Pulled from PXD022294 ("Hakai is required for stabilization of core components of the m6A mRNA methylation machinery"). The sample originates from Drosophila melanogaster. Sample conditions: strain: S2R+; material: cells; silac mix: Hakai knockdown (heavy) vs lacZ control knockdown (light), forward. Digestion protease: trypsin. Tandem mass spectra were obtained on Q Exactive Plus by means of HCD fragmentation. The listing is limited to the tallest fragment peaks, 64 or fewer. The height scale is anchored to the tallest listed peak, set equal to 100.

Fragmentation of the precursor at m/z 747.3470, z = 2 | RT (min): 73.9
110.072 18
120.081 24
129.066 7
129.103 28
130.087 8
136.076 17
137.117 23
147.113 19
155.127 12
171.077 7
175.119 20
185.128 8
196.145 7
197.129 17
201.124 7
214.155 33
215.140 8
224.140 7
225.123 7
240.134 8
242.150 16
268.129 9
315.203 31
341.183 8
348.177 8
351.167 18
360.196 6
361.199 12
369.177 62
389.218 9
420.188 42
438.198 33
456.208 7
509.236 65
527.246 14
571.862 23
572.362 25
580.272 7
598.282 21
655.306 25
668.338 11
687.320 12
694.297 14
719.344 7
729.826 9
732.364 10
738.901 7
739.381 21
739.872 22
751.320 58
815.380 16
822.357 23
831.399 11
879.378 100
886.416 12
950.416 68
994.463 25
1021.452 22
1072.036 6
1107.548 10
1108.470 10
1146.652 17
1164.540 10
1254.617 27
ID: QGVTSAAGAGGM(ox)EWR
Certainty: confident
Formula: C61H96N20O22S
Monoisotopic mass: 1492.6729 Da
Precursor error: +4.4 ppm
Cleavages seen: 8 of 14
Organism: Drosophila melanogaster
Observed mass: 1492.679 Da
Residues the ladder does not order: Q1-S5, G11-E13
Fragment annotation:
879.378	y8
950.416	y9
369.177	b4-NH3
751.320	y6
655.306	b8-NH3
822.357	y7
1021.452	y10
598.282	b7-NH3
175.119	y1
815.380	y8-CH4SO
694.297	y5
527.246	b6-NH3
687.320	y6-CH4SO
886.416	y9-CH4SO
361.199	y2
268.129	b3-NH3
456.208	b5-NH3